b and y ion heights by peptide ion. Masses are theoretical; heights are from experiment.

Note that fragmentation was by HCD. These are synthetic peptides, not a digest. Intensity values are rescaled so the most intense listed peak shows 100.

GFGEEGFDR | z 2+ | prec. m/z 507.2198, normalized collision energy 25
175.119 3 y1
205.097 25 b2
262.119 10 b3
290.146 3 y2
312.143 1 y5^2
376.664 1 y6^2
391.161 6 b4
405.175 4 y7^2
437.214 4 y3
478.709 8 y8^2
494.236 31 y4
520.204 3 b5
623.278 40 y5
724.294 1 b7
752.321 12 y6
809.342 100 y7

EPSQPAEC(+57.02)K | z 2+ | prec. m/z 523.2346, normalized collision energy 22
147.113 2 y1
307.143 8 y2
366.671 2 y6^2
410.187 9 y7^2
436.186 8 y3
442.193 3 b4
604.276 100 y5

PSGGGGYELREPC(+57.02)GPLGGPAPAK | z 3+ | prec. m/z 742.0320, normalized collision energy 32
147.113 25 y1
185.092 38 b2
218.150 9 y2
242.114 10 b3
299.135 9 b4
315.203 100 y3
386.240 5 y4
483.293 13 y5
540.314 11 y6
597.336 19 y7
703.864 6 y14^2
709.312 11 b14^2
710.420 6 y8
760.406 17 y15^2
824.927 14 y16^2
864.494 10 y10
871.402 15 b18^2
906.459 15 y17^2
934.970 14 y18^2
955.447 13 b20^2
963.481 17 y19^2
991.991 28 y20^2
1020.502 95 y21^2
1064.018 46 y22^2
1121.577 12 y12

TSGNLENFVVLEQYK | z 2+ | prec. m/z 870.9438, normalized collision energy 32
147.113 15 y1
189.087 42 b2
246.108 7 b3
310.176 48 y2
360.151 54 b4
438.235 46 y3
473.235 34 b5
567.277 71 y4
602.278 10 b6
680.361 100 y5
779.430 91 y6
820.420 1 y14^2
863.389 6 b8
878.498 58 y7
962.458 4 b9
1025.567 34 y8
1061.526 2 b10
1139.609 49 y9
1268.652 46 y10
1381.736 13 y11
1495.779 3 y12
1552.801 4 y13

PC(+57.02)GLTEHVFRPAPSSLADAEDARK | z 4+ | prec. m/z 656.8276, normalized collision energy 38
147.113 36 y1
258.091 39 b2
315.112 32 b3
345.182 11 y6^2
374.251 100 y3
398.176 23 b7^2
428.196 20 b4
489.278 38 y4
517.258 16 b14^3
546.268 9 b15^3
618.321 45 y5
647.822 15 b11^2
658.286 24 b6
683.340 26 b12^2
689.358 86 y6
775.383 33 b14^2
795.345 13 b7
804.385 83 y7
818.899 42 b15^2
875.422 84 y8
875.441 84 b16^2
894.414 12 b8
915.479 16 y17^2

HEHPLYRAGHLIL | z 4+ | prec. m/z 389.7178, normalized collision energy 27
132.102 26 y1
202.587 4 b3^2
245.186 4 y2
251.114 1 b4^2
267.109 17 b2
307.656 1 b5^2
354.514 1 b9^3
390.248 8 y7^2
400.200 46 b10^3
404.168 8 b3
437.895 5 b11^3
528.322 1 y9^2
531.267 11 b9^2
599.797 100 b10^2
656.339 8 b11^2
933.469 2 b7
1061.528 2 b9

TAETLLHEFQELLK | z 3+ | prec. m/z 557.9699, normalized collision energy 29
147.113 6 y1
173.092 32 b2
260.197 6 y2
302.135 5 b3
373.281 3 y3
522.280 11 y8^2
578.822 9 y9^2
585.793 2 b10^2
630.382 2 y5
635.364 7 y10^2
685.888 34 y11^2
750.409 100 y12^2
777.451 6 y6
785.927 40 y13^2
906.493 8 y7
1043.552 8 y8

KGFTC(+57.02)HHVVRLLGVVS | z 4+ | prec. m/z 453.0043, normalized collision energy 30
106.050 62 y1
205.118 5 y2
408.214 1 b10^3
434.698 6 b7^2
445.908 1 b11^3
483.603 4 b12^3
484.232 3 b8^2
502.610 47 b13^3
535.633 72 b14^3
568.656 7 b15^3
611.817 3 b10^2
668.359 3 b11^2
724.901 8 b12^2
731.329 7 b6
738.909 11 y13^2
753.412 100 b13^2
802.946 89 b14^2